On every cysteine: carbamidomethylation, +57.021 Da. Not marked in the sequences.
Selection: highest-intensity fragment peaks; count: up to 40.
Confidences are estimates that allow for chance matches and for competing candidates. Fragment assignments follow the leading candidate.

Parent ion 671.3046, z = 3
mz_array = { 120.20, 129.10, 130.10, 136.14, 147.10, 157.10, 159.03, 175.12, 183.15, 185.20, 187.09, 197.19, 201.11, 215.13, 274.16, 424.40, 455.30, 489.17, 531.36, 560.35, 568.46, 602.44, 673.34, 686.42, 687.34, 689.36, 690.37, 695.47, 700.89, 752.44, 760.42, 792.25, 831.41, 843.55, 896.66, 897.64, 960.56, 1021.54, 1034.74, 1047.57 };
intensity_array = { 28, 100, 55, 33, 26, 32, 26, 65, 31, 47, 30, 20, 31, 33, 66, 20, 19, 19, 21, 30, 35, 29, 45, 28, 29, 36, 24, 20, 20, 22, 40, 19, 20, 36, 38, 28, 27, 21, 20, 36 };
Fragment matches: y1 175.12 | y3 489.17 | y4 560.35 | y5 689.36 | y6 760.42 | y7 831.41 | y8 960.56 | b2 129.10 | y1-18 157.10 | imm Y 136.14 | imm W 159.03
Matches:
1. AGSETDYGSAIEAAEAWQR, 0.90
Mods: none; Theoretical neutral mass: 2010.8919 Da; Bond coverage: 8 of 18; Protein: Phosphoribosyl isomerase A (priA, I7G8S0); Residues: 43-61; Protein's organism: Mycolicibacterium smegmatis; Neutral mass: 2010.892 Da

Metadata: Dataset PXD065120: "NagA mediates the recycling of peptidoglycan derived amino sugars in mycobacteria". In terms of species, the sample is from Mycolicibacterium smegmatis. Experimental condition: material: whole cells; medium: Middlebrook 7H9; time: mid-exponential phase (OD600 0.8); genotype: wild type. The peptides result from digestion with trypsin. Acquisition instrument: Orbitrap Fusion. The fragment scans are low resolution (about ±0.5 m/z).